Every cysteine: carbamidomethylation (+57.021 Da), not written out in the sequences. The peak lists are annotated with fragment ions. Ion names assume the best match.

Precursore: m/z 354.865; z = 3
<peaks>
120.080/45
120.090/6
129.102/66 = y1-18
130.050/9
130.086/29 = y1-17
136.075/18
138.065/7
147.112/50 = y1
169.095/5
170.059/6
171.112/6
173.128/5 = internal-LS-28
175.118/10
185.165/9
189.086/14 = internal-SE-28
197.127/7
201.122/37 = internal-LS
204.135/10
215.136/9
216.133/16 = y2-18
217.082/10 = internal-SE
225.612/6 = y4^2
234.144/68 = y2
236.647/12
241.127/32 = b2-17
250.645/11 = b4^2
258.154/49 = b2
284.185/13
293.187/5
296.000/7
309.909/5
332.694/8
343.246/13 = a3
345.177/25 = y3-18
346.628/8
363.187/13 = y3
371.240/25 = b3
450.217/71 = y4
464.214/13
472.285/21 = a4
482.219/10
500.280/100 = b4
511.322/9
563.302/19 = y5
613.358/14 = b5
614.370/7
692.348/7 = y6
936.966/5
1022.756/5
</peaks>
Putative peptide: TRIELSESK - near certain
Modified residues: none
Precursor neutral mass: 1061.573 Da
Stretches of unproven order: T1-R2

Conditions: Organism: Caenorhabditis elegans. Sample details: material: embryos; treatment: heat stress (26 °C); extract: GFP-Trap immunoprecipitation. The digest was prepared with trypsin. Acquisition: HCD on Orbitrap Exploris 480.